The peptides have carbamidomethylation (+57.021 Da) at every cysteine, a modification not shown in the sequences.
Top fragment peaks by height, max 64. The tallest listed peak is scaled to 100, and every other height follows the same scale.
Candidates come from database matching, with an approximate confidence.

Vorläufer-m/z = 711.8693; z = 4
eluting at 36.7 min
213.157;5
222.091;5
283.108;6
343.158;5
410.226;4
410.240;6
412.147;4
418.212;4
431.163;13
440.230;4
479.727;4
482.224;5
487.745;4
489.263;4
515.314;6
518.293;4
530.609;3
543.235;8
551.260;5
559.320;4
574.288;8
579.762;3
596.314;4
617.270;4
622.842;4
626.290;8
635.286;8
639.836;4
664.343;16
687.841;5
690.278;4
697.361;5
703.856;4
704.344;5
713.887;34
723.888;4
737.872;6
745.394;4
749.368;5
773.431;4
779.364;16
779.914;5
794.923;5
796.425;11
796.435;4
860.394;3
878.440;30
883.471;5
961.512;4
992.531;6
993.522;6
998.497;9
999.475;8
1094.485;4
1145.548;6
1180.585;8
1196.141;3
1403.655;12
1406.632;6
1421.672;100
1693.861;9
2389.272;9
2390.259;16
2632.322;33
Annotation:
ion	m/z
y5	489.26
y7	697.36
y8	796.44
y9	883.47
y10	998.50
y11	1145.55
y17++	878.44
y23	2389.27
y26	2632.32
b2	213.16
b9	796.43
y23 iso1	2390.26
Top candidate: LVAGDPVSGHRPSVDVLFN[Deamidated]SVAHAVGDK
Est. probability: 0.90
PTMs: deamidation on N19
Monoisotopic mass: 2843.4566 Da
Intensity explained: 25%
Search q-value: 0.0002
Protein match: Protein-glutamate methylesterase/protein-glutamine glutaminase 1 (cheB1, O87717)
Residues: 246-273
Species: Caulobacter vibrioides
Precursor neutral mass: 2843.448 Da

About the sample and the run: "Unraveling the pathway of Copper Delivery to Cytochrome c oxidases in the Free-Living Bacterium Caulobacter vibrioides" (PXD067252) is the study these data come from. The material is from Caulobacter vibrioides NA1000. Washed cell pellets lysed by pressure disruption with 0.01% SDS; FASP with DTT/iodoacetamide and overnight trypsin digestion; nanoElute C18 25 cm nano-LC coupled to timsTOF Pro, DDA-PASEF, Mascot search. The sample: strain: NA1000; material: whole cells. Peptides were produced with trypsin as the protease. The mass spectrometer was timsTOF Pro.